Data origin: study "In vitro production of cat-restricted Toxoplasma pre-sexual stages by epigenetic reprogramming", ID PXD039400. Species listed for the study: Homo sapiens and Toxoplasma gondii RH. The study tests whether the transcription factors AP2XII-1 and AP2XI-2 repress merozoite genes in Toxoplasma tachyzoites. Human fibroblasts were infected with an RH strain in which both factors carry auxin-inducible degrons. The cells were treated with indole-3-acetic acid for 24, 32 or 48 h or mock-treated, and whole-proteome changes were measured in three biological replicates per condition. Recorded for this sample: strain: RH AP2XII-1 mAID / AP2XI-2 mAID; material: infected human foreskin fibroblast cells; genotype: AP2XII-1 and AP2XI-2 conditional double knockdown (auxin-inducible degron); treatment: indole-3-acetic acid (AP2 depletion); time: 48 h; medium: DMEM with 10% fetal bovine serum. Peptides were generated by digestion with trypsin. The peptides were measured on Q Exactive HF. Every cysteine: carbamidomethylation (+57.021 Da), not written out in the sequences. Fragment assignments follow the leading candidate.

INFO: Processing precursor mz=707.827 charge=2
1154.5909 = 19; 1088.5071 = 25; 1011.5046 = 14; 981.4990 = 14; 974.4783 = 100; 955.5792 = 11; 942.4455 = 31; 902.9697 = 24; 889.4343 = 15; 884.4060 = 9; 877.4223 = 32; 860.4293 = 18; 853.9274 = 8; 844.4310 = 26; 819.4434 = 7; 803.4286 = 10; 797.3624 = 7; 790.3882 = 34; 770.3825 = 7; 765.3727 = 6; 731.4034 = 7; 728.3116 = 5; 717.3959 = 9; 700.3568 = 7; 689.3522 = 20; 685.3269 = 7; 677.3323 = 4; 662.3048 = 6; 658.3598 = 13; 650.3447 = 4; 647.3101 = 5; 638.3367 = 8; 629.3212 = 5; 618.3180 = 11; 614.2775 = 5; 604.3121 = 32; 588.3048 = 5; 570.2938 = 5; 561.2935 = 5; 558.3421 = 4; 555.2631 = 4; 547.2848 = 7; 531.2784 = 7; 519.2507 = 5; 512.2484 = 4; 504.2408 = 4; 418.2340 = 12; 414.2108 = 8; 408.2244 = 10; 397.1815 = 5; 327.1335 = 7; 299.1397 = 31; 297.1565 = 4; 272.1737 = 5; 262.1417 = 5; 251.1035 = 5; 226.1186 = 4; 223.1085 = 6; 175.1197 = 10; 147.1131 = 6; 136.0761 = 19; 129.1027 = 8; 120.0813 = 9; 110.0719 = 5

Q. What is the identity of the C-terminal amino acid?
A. Lysine (K).

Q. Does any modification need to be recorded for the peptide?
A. No reportable modification.

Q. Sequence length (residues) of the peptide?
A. 11 residues long.

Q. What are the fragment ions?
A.
129.1027	y1-18
136.0761	imm(Y)
147.1131	y1
262.1417	y2
299.1397	a2
327.1335	b2
418.2340	y4
604.3121	y5
614.2775	int. PSWWG
790.3882	y6
877.4223	y7
974.4783	y8
1088.5071	y9

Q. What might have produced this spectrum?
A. YYNPSWWGVDK (99%)

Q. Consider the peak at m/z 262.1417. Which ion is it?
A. The peak at m/z 262.1417 belongs to y2, i.e. the last 2 residues (DK), charge 1+.

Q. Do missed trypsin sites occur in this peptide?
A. Zero.

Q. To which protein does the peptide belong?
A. asparagine synthase (glutamine-hydrolyzing) (TGVEG_253430, B9PWN3, Toxoplasma gondii), residues 221 to 231 (not unique: other genes encoding it, 1).